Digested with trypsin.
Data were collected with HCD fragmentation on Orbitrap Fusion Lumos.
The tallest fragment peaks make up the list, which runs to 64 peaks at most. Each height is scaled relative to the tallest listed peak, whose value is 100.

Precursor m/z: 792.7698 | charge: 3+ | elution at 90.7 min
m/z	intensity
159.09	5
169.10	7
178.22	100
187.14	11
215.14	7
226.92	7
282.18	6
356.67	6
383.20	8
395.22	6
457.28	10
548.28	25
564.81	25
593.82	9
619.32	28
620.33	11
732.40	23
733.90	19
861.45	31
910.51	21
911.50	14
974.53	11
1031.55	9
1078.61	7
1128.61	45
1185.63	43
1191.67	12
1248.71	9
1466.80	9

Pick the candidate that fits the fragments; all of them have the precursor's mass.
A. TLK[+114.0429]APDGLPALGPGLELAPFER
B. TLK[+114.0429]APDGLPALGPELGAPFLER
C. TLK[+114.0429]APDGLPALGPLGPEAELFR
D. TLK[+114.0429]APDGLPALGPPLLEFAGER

(A)
The matched b and y ions number 16 for A, 14 for B, 13 for C and 12 for D.

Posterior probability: 0.99
Peak annotations: 548.28 is y_4, 619.32 is y_5, 732.40 is y_6, 861.45 is y_7, 974.53 is y_8, 1031.55 is y_9, 1128.61 is y_10, 564.81 is y_10++, 1185.63 is y_11, 1466.80 is y_14, 733.90 is y_14++, 215.14 is b_2, 457.28 is b_3, 910.51 is b_8, 1191.67 is b_11, 1248.71 is b_12, 187.14 is a_2, 169.10 is int(AP), 282.18 is int(LPA)